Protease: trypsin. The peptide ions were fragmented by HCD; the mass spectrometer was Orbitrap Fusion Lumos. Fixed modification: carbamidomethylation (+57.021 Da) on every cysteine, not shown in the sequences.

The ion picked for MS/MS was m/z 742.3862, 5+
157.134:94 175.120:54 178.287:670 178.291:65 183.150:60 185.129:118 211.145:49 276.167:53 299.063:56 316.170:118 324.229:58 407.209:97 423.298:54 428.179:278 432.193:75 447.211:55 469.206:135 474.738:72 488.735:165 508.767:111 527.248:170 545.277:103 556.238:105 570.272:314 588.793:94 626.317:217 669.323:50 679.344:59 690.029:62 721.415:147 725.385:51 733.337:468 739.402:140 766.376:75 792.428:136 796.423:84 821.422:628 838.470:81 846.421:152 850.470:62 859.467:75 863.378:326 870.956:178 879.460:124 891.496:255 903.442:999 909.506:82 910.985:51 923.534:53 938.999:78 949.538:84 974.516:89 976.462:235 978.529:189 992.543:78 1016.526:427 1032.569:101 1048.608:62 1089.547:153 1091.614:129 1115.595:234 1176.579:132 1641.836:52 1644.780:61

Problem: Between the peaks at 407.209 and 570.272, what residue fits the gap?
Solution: The observed gap, 163.063, agrees with the residue mass of tyrosine (Y), 163.063.

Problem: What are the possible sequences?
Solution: ALMMSTNNILSPANGEPIIVPSQDVVLGLYYMTR
How sure: very high, 99%

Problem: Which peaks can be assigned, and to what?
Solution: {"157.134": "a2", "175.120": "y1", "183.150": "int(PI-CO)", "185.129": "b2", "211.145": "int(PI)", "276.167": "y2", "316.170": "b3", "324.229": "int(PII)", "407.209": "y3", "423.298": "int(PIIV)", "428.179": "int(PSQD)", "447.211": "b4", "469.206": "int(PANGE)", "508.767": "y8(2+)", "527.248": "int(PSQDV)", "570.272": "y4", "626.317": "int(PSQDVV)", "733.337": "y5", "821.422": "y14(2+)", "846.421": "y6", "863.378": "b8", "870.956": "y15(2+)", "903.442": "y7", "976.462": "b9", "1016.526": "y8", "1032.569": "y18(2+)", "1089.547": "b10", "1115.595": "y9", "1176.579": "b11", "1641.836": "y14", "1644.780": "b16"}

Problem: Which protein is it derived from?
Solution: DNA-directed RNA polymerase subunit beta' (rpoC, P0A8T8), residues 482 to 515.

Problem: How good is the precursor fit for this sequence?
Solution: The deviation from the calculated m/z of 742.3827 is +4.7 ppm.

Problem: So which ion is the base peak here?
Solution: m/z 903.442 represents y7, namely the last 7 residues (GLYYMTR), charge 1+.